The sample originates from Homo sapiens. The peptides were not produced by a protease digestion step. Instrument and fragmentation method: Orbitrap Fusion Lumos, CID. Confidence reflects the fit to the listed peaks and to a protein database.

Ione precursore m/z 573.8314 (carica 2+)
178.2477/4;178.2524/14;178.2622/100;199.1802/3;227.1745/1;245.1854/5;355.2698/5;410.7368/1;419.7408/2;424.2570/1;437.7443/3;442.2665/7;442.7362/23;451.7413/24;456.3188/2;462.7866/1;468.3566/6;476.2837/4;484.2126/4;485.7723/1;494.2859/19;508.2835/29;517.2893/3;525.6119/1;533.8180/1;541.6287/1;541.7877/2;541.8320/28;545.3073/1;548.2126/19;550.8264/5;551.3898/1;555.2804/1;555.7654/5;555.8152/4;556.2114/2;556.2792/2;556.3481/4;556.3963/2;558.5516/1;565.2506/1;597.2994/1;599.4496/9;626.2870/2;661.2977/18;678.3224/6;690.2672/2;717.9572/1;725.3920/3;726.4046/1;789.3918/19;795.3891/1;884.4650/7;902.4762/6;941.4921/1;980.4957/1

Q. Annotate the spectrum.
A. 508.2835 (b8++); 541.8320 (prec-CH4SO++); 451.7413 (b7++); 442.7362 (b7-H2O++); 548.2126 (b4); 789.3918 (b6); 661.2977 (b5); 599.4496 (y5); 884.4650 (b7-H2O); 902.4762 (b7); 468.3566 (y4-H2O); 245.1854 (y2); 355.2698 (internal IKI); 484.2126 (b4-CH4SO); 725.3920 (b6-CH4SO); 597.2994 (b5-CH4SO); 227.1745 (y2-H2O)

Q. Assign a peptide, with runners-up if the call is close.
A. RM[Oxidation]EDIKILI
Estimated probability: 99%
Could also be: none

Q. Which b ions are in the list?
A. b4, b5, b6, b7 and b8.

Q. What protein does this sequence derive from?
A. Hypoxia-inducible factor 1-alpha (HIF1A, Q16665), residues 631 to 639.

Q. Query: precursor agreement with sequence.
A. The calculated value is m/z 573.8312, and the resulting error is +0.4 ppm.